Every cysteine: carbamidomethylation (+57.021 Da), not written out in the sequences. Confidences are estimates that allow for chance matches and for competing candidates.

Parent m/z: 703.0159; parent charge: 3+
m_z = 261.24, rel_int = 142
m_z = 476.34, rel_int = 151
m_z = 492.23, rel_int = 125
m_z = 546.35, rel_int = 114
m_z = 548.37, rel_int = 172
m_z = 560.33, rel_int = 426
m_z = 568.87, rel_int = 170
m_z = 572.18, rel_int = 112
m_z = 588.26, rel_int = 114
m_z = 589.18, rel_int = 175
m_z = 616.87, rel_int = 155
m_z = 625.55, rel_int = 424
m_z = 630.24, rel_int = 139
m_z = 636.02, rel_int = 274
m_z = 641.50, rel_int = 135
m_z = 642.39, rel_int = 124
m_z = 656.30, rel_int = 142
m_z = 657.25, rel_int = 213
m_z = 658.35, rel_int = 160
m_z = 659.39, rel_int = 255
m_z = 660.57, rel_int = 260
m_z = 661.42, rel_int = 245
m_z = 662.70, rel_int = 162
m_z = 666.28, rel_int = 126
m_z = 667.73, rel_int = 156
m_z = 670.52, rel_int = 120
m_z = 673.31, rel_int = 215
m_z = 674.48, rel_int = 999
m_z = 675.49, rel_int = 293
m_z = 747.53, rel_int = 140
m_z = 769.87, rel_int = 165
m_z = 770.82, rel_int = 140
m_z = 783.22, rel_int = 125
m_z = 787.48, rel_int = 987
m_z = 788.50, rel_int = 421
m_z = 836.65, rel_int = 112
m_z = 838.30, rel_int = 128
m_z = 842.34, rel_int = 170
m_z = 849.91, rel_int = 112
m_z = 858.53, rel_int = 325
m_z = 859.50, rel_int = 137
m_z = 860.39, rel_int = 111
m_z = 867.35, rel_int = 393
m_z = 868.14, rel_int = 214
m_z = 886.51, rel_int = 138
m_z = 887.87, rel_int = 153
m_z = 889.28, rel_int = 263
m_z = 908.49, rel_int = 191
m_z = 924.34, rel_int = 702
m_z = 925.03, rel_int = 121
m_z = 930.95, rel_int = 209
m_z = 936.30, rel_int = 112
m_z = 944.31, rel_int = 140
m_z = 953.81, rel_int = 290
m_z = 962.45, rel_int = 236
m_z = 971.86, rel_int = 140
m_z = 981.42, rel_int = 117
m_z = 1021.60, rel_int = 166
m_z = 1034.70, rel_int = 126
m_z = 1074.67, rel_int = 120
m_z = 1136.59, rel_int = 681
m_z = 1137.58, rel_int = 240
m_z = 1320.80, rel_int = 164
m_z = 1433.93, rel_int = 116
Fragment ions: 261.24: y2 +NK, 560.33: y4 +WL, 674.48: y5 +N, 787.48: y6 +I, 858.53: y7 +A, 630.24: b6, 908.49: b8 +YD, 1021.60: b9 +I, 1136.59: b10 +D, 568.87: b10 2+, 625.55: b11 2+ +L, 1320.80: b12 +A, 867.35: b15 2+ +INW, 924.34: b16 2+ +L, 675.49: y5 13C, 788.50: y6 13C, 859.50: y7 13C, 1137.58: b10 13C
Rank 1: ALENSDYDIDLAINWLNK
Estimated probability: 0.99
Mods: none; Molecular formula: C94H143N23O32; Precursor error: -0.5 ppm; Cleavages seen: 10 of 17; Neutral mass: 2106.026 Da

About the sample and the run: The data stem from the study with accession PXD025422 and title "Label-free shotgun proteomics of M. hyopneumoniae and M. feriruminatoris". Species listed for the study: Mesomycoplasma hyopneumoniae 232 and Mycoplasma feriruminatoris. Washed cell pellets lysed in urea or SDS (FASP) buffer, reduced, alkylated, digested with Lys-C then trypsin, C18 desalted; nanoLC C18 120 min gradient on LTQ-Orbitrap Velos Pro, positive DDA top-20 CID. Experimental condition: strain: 232; material: cells; medium: Hayflick medium without glucose with 0.5% sodium pyruvate; time: 48 h growth. Proteolysis was carried out with trypsin. MS2 spectra: CID, acquired on LTQ Orbitrap Velos. Fragment masses are of low resolution, good to about 0.5 m/z.